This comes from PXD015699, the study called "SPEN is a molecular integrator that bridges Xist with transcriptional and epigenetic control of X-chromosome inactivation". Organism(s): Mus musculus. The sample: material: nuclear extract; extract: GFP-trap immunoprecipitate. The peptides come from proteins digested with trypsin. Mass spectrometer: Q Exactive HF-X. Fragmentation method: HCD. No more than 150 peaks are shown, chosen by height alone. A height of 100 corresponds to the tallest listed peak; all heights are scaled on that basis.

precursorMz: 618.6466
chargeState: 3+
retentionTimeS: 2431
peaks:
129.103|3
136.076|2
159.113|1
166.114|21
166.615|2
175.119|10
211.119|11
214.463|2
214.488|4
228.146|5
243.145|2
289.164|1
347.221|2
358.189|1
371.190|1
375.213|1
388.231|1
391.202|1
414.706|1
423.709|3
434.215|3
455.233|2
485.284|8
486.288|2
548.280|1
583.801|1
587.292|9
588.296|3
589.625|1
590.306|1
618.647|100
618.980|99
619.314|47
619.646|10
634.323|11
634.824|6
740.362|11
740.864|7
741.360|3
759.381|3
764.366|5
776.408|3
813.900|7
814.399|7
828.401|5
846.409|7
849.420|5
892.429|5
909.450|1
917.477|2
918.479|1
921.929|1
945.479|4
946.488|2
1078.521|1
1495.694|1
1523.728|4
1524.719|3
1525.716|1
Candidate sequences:
1. ARFPDTASVQSSFERR, probability 99%
Mods: none
Formula: C79H124N26O26
Calculated mass: 1852.9180 Da
Error: -0.0 ppm
Explained intensity: 91%
Protein match: SAFB-like transcription modulator (Sltm, Q8CH25)
Species: Mus musculus
Neutral mass: 1852.918 Da
Order taken from the database: A1-R2, P4-D5, S11-E14
Fragment annotation:
y2++ 166.114
y2++ 13C 166.615
y1 175.119
b2-NH3 211.119
b2 228.146
a3 347.221
b3-NH3 358.189
b7-H2O++ 371.190
b3 375.213
y6++ 391.202
b8-H2O++ 414.706
b8++ 423.709
y7++ 455.233
y9++ 548.280
y10++ 583.801
b5 587.292
b5 13C 588.296
y4-NH3 590.306
parent+++ 618.647
parent+++ 13C 618.980
parent+++ 13C2 619.314
parent+++ 13C3 619.646
y11++ 634.323
y11++ 13C 634.824
y13++ 740.362
y13++ 13C 740.864
y13++ 13C2 741.360
b7 759.381
y6-NH3 764.366
y14++ 813.900
y14++ 13C 814.399
b8-H2O 828.401
b8 846.409
y7-NH3 892.429
y7 909.450
b9 945.479
b9 13C 946.488
y9-NH3 1078.521
b14 1523.728
b14 13C 1524.719
b14 13C2 1525.716